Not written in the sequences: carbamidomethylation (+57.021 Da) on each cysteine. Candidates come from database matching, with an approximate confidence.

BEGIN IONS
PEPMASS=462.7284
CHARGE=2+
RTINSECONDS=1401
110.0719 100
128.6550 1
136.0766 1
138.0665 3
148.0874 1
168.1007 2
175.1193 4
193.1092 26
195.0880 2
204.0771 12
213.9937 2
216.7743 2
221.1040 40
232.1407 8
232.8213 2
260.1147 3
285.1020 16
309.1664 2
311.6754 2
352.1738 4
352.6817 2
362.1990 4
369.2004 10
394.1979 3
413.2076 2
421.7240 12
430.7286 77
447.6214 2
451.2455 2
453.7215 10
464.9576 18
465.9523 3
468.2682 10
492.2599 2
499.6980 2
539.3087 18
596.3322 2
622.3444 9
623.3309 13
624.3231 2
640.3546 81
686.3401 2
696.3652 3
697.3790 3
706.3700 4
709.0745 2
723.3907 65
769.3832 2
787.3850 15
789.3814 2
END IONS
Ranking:
1. HM[Oxidation]TAVHGR: 0.99
PTMs: oxidation on M2
Elemental formula: C37H61N15O11S
Mass error: +2.9 ppm
Share of listed intensity explained: 81%
Cleavages seen: 7 of 7
Species: Homo sapiens
Residues the ladder does not order: none
Assignments:
- y1, 175.1193
- y2, 232.1407
- y3, 369.2004
- y4, 468.2682
- y5, 539.3087
- y6, 640.3546
- y7, 787.3850
- y7^2, 394.1979
- b2, 285.1020
- y3-NH3, 352.1738
- y4-NH3, 451.2455
- y6-H2O, 622.3444
- y6-NH3, 623.3309
- y6-H2O^2, 311.6754
- y7-CH4SO, 723.3907
- y7-H2O, 769.3832
- y7-CH4SO^2, 362.1990
- b2-CH4SO, 221.1040
- b5-CH4SO, 492.2599
- b7-CH4SO, 686.3401
- precursor-CH4SO^2, 430.7286
- precursor-H2O^2, 453.7215
- internal-HG, 195.0880
- imm. H, 110.0719

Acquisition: Species sampled: Homo sapiens. Fragmentation method: HCD.